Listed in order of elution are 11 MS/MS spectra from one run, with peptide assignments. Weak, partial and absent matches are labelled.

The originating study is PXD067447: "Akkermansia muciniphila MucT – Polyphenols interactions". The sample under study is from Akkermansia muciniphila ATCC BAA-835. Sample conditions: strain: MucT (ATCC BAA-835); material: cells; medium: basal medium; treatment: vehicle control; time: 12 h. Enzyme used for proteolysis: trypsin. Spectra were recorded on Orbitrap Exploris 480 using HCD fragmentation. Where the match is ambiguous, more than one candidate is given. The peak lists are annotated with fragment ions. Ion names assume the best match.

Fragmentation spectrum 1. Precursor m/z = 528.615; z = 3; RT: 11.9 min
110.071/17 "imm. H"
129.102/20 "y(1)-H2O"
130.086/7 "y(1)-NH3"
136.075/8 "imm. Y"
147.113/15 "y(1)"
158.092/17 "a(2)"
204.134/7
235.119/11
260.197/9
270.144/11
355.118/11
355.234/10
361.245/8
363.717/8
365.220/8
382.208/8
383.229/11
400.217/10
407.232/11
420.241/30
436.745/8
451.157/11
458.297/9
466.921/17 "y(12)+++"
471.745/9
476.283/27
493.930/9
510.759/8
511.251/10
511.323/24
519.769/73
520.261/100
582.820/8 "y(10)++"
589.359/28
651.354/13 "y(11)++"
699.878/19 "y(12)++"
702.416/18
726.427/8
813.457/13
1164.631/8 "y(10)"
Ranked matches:
- NAPHSVEAYNRVVK - probable
Mods: none; Backbone bonds with an ion: 4 of 13

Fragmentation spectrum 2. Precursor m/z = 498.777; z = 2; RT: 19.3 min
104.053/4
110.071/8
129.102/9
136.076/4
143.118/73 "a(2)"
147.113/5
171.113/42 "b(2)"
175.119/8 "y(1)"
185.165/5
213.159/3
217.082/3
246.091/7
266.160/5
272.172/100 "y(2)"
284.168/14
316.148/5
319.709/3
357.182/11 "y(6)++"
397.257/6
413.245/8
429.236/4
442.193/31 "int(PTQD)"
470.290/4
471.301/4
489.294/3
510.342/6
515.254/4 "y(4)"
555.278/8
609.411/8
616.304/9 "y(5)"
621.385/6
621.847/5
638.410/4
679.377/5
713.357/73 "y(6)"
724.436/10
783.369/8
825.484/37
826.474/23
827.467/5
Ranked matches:
- GILPTQDPR - confident
Mods: none; Backbone bonds with an ion: 6 of 8
Another precursor seems to contribute: AVTDVLIHK (2+, m/z 498.30): y(1) 147.113, y(3) 397.257, y(4) 510.342, y(5) 609.411, y(6) 724.436, y(7) 825.484

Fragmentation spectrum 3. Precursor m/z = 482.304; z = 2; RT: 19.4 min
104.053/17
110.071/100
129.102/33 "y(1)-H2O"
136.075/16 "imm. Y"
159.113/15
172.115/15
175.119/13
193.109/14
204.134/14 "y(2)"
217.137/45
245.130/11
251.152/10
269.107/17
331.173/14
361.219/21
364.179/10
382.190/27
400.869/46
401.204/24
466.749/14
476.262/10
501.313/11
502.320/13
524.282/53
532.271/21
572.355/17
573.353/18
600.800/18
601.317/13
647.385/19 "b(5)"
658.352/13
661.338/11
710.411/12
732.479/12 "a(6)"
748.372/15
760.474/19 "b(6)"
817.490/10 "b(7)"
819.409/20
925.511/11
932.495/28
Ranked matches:
- LRTYLLGK - probable
Mods: none; Backbone bonds with an ion: 3 of 7
Another precursor seems to contribute: MLHMLASHYVSR (3+, m/z 482.24): y(1) 175.119, b(2) 245.130, y(3) 361.219, b(3) 382.190, y(4) 524.282, y(5) 661.338, y(6) 748.372, y(7) 819.409, y(8) 932.495

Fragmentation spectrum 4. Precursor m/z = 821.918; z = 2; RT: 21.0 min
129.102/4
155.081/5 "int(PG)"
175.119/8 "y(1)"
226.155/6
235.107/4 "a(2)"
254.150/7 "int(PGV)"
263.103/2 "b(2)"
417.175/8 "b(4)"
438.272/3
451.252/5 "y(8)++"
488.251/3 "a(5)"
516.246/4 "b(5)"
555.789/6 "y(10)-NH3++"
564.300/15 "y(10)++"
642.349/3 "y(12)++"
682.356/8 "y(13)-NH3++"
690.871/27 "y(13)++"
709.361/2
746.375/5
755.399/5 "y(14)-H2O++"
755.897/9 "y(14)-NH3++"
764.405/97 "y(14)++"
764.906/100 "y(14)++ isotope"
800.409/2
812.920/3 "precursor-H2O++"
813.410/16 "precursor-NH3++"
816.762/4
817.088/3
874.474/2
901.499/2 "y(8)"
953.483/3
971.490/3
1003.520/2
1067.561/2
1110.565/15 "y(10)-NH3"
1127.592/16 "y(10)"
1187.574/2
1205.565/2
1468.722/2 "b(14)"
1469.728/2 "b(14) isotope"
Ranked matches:
- DFPGVPENGAQTVRR - confident
Mods: none; Backbone bonds with an ion: 7 of 14

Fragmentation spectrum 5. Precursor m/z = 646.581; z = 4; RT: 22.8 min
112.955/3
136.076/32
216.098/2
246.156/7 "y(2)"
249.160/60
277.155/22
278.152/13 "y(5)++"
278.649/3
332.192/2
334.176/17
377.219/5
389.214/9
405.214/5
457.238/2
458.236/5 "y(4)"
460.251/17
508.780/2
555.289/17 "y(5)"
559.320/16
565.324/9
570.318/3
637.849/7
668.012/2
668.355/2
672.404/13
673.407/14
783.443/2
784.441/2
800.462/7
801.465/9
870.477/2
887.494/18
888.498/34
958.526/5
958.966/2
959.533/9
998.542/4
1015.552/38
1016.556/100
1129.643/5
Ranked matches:
- ARLQKEFPDWKQDGESLPPDAR - possible
Another precursor seems to contribute: YLGASQLVAGGGAK (2+, m/z 646.36): b(2) 277.155, y(4) 332.192, b(3) 334.176, y(5) 389.214, b(4) 405.214, y(6) 460.251, y(7) 559.320, y(8) 672.404, y(9) 800.462, y(10) 887.494, y(11) 958.526, y(12) 1015.552

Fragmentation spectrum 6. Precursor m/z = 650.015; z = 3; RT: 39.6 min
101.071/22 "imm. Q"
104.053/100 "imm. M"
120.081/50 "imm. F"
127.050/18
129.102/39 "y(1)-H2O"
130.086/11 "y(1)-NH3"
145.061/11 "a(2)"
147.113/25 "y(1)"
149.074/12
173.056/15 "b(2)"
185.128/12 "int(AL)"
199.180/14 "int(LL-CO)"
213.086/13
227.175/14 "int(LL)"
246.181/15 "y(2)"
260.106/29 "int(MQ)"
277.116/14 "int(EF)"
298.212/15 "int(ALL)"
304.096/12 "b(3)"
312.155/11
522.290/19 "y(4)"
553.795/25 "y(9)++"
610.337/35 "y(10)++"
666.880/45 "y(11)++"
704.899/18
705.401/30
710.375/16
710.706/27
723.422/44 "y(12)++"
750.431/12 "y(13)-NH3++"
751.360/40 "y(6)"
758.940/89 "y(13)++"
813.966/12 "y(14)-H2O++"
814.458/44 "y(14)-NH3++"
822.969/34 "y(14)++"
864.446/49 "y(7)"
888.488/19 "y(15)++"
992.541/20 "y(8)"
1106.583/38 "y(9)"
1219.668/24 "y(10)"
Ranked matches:
- GDMQALLLNKINDEFVK - confident
Mods: none; Backbone bonds with an ion: 13 of 16

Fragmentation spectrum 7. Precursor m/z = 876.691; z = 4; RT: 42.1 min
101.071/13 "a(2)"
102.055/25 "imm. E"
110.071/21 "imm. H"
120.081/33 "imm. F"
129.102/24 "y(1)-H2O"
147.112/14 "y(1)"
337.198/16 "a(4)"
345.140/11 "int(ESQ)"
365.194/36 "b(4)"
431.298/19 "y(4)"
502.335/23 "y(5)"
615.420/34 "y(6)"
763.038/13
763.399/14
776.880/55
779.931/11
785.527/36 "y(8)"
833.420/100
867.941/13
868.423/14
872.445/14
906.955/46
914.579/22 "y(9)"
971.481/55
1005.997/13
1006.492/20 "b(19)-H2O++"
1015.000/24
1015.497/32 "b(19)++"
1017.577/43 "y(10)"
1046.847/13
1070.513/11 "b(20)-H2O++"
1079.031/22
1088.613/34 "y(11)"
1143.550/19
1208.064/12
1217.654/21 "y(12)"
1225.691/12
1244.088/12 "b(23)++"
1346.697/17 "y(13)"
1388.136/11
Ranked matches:
- AGVHPDMMSFRGPAVIFESQEEACEGILAGKVK - probable
Mods: none; Backbone bonds with an ion: 12 of 32

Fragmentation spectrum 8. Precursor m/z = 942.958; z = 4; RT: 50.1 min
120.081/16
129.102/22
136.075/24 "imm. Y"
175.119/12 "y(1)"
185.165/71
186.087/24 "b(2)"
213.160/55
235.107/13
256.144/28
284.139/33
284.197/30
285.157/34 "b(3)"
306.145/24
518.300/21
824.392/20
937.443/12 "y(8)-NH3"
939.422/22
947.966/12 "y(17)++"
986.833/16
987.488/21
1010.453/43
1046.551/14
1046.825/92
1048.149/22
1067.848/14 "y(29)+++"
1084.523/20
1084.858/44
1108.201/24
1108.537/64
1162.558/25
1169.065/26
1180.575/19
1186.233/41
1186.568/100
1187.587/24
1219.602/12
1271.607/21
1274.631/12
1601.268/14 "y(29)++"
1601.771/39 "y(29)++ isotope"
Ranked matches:
- NAVPWPDILADYSLMSTPGKGWSAAWQSYSGEKR - possible

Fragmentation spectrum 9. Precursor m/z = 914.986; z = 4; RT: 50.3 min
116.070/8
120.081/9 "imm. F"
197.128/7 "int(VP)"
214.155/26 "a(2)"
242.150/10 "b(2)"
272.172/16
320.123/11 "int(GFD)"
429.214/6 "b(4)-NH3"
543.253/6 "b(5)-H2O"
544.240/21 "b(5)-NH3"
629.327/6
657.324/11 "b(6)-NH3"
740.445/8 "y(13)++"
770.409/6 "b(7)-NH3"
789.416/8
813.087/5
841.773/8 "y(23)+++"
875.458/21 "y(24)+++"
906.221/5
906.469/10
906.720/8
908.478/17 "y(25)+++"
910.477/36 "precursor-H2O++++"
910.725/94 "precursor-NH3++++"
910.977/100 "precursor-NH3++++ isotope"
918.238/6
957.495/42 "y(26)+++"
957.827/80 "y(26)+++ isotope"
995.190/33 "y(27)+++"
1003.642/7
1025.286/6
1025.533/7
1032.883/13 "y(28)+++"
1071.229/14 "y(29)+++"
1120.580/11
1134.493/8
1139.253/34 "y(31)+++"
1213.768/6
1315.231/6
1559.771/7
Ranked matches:
- QIGFDIIFVTSAPTDDEGRDLLRALGVPMREPK - probable
Mods: none; Backbone bonds with an ion: 9 of 32

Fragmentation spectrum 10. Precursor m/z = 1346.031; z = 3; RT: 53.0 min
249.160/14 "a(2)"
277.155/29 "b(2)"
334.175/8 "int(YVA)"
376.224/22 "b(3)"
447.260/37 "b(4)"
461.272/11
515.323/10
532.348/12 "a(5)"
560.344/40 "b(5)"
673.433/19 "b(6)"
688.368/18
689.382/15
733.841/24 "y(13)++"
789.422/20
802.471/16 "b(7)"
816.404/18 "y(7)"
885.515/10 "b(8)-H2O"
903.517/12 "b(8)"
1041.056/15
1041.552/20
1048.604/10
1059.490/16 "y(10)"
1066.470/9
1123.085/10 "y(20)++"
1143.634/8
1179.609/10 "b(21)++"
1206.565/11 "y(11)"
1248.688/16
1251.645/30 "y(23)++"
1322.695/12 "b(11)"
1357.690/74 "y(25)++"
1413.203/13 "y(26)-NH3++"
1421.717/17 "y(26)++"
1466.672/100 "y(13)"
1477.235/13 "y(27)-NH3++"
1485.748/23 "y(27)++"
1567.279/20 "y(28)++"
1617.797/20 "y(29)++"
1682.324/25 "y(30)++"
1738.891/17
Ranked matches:
- LYVALLETYQQPDGSIRIPEALVPYFGADCIRPEQA - probable
Mods: none; Backbone bonds with an ion: 17 of 35

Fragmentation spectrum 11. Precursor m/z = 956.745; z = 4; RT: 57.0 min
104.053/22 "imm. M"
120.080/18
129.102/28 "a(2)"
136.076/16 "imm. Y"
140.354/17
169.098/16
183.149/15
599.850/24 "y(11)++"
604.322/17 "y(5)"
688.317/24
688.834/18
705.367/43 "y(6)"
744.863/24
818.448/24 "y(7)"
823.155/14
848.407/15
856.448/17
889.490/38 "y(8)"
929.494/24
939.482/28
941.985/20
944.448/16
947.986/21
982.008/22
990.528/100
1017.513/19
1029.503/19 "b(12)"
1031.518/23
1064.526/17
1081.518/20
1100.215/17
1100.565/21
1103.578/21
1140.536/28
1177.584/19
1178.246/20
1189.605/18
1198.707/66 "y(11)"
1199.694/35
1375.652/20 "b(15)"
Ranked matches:
- VGVCISTSGPGATNMITSIADAYLDSTPLVAITAQVMR - possible